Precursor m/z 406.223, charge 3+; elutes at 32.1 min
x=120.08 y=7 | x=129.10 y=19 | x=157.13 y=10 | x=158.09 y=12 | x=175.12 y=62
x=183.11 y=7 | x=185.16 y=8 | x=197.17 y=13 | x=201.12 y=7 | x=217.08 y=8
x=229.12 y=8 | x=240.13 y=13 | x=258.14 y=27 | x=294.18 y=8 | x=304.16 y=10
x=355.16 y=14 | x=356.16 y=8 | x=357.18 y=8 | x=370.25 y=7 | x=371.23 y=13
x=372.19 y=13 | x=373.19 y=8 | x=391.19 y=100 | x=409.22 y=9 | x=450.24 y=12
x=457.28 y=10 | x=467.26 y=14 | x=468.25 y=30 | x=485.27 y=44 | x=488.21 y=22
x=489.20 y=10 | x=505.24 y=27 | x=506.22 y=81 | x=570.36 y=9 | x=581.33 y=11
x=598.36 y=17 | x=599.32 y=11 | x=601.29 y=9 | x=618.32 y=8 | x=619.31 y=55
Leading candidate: KENLLLN[Deamidated]SER 99%
Modifications: deamidation on N7
Theoretical neutral mass: 1215.6459 Da
Intensity explained: 77%
Cleavages seen: 8 of 9
Protein match: Carbohydrate sulfotransferase 9 (CHST9, Q7L1S5)
Residues: 94-103
Measured neutral mass: 1215.647 Da
Order not fixed by the main ion series: K1-E2
Labelled peaks: 158.09 = y1-NH3; 175.12 = y1; 201.12 = internal LN[Deamidated]-CO; 217.08 = internal SE; 229.12 = internal LN[Deamidated]; 240.13 = b2-H2O; 258.14 = b2; 304.16 = y2; 355.16 = b3-NH3; 357.18 = internal ENL; 372.19 = b3; 373.19 = y3-H2O; 391.19 = y3; 457.28 = a4; 467.26 = b4-H2O; 468.25 = b4-NH3; 485.27 = b4; 488.21 = y4-H2O; 506.22 = y4; 570.36 = a5; 581.33 = b5-NH3; 598.36 = b5; 601.29 = y5-H2O; 619.31 = y5

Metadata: Sample origin: Homo sapiens. Digestion was done with trypsin. Fragmentation by HCD.